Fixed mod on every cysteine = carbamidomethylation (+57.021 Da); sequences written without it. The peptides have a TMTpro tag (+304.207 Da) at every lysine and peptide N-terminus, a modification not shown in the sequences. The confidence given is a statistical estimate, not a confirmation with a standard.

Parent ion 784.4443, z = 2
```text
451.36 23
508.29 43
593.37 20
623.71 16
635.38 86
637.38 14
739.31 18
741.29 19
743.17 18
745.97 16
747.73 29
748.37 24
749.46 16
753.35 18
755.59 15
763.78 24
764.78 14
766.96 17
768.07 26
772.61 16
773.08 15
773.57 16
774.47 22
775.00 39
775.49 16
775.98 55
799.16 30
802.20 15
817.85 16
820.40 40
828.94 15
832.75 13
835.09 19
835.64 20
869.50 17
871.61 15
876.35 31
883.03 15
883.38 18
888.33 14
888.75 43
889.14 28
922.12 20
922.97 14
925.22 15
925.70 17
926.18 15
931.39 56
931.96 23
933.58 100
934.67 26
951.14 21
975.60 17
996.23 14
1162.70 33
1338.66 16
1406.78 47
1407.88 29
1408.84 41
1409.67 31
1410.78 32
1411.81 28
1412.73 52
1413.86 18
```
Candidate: TNDQLVAFLSR
Est. probability: 0.95
Calculated mass: 1566.8690 Da | Bonds covered: 3 of 10 | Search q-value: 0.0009
Peak labels: y5 = 593.37; b3 = 635.38; prec-H2O++ = 775.00; y8 = 933.58; y8 iso1 = 934.67; b6 = 975.60; y10 = 1162.70

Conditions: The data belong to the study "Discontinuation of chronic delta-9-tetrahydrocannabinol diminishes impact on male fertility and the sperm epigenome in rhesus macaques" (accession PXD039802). Taxonomy: Macaca mulatta. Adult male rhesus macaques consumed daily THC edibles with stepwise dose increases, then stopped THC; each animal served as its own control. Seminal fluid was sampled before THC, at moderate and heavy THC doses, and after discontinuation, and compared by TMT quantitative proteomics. Conditions of this sample: run type: fraction series; material: seminal fluid; mixed conditions: pre-THC, moderate THC, heavy THC and post-discontinuation samples plus pooled reference. The enzyme used for digestion was trypsin. Acquired on Orbitrap Fusion. Fragment m/z values are accurate only to about 0.5.